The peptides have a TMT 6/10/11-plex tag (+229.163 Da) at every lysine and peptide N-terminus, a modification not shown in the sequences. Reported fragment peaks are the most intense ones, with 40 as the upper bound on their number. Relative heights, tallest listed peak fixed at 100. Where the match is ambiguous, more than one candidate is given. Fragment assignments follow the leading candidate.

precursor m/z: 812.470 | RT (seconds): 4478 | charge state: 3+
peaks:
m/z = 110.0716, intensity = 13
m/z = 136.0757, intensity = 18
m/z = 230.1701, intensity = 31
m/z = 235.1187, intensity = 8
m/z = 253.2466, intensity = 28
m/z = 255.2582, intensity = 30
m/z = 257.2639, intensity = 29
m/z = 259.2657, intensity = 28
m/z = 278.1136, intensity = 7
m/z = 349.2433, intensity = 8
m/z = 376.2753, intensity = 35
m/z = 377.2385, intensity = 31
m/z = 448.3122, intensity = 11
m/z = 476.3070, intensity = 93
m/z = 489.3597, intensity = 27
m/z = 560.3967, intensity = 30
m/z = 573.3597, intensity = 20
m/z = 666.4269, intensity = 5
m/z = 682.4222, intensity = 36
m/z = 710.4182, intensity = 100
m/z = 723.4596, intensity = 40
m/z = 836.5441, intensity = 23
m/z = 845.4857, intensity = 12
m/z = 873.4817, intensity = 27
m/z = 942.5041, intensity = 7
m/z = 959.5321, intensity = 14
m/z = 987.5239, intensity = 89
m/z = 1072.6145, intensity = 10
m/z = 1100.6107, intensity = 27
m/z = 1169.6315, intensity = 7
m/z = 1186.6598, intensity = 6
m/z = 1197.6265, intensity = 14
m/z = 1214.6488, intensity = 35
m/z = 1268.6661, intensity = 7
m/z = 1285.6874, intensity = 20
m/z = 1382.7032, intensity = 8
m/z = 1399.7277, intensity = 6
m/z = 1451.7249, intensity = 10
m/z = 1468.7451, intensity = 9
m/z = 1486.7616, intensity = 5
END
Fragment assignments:
- y1, 376.2753
- y2, 489.3597
- y3, 560.3967
- y4, 723.4596
- y5, 836.5441
- b1, 377.2385
- b2, 476.3070
- b3, 573.3597
- b4, 710.4182
- b5, 873.4817
- b6, 987.5239
- b7, 1100.6107
- b8, 1214.6488
- b9, 1285.6874
- b10, 1399.7277
- b11, 1486.7616
- b8-NH3, 1197.6265
- b9-NH3, 1268.6661
- b10-NH3, 1382.7032
- b11-H2O, 1468.7451
- a1, 349.2433
- a2, 448.3122
- a4, 682.4222
- a5, 845.4857
- a6, 959.5321
- a7, 1072.6145
- a8, 1186.6598
- int PH, 235.1187
- int YN, 278.1136
- imm H, 110.0716
- imm Y, 136.0757
- whole tag, 230.1701
Peptide candidates:
  FVPHYNLNANSIIYALK (prob. 99%)
Modified residues: only the fixed ones
Intensity explained: 85%
Backbone bonds with an ion: 16 of 16
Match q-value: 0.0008
Residues whose order the peaks leave open: none

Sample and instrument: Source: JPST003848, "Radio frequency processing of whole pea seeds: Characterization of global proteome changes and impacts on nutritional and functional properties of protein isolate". The sample is from Lathyrus oleraceus subsp. oleraceus. Recorded for this sample: material: seed protein isolate. Protease: trypsin. Note that the instrument was Q Exactive.